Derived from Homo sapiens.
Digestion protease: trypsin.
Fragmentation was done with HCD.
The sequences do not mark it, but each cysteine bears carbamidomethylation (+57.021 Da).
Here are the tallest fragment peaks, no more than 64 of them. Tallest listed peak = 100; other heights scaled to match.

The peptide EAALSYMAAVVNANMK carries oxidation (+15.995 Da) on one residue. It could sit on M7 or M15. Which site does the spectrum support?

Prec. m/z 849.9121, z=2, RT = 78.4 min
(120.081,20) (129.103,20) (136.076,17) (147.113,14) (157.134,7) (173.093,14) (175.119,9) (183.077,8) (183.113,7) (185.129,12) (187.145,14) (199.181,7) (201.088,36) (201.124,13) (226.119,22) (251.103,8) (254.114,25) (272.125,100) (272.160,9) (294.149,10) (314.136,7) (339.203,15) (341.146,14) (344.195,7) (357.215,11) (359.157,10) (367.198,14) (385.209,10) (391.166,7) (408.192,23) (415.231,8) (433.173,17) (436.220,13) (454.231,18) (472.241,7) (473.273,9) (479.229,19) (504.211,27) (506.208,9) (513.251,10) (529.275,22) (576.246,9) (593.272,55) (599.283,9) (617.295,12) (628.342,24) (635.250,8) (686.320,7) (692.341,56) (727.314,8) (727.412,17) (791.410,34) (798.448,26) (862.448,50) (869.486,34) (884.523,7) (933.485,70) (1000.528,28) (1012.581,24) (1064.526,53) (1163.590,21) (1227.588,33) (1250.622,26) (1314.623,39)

For y5 at 593.272, y6 at 692.341 and y9 at 933.485, M15 gives a match and placement on M7 gives none. The modified residue is M15: EAALSYMAAVVNANM[+15.9949]K.

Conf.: confident, 99%
Labelled peaks: 129.103: y1-18, 136.076: imm(Y), 147.113: y1, 157.134: internal AL-28, 173.093: a2, 183.077: b2-18, 183.113: internal LS-18, 185.129: internal AL, 201.088: b2, 201.124: internal LS, 251.103: internal SY, 254.114: b3-18, 272.125: b3, 272.160: internal ALS, 294.149: y2, 344.195: y3-64, 357.215: a4, 367.198: b4-18, 385.209: b4, 391.166: y3-17, 408.192: y3, 415.231: y4-64, 454.231: b5-18, 472.241: b5, 479.229: y4, 529.275: y5-64, 576.246: y5-17, 593.272: y5, 617.295: b6-18, 628.342: y6-64, 692.341: y6, 727.412: y7-64, 791.410: y7, 798.448: y8-64, 862.448: y8, 869.486: y9-64, 933.485: y9, 1000.528: y10-64, 1064.526: y10, 1163.590: y11-64, 1227.588: y11, 1250.622: y12-64, 1314.623: y12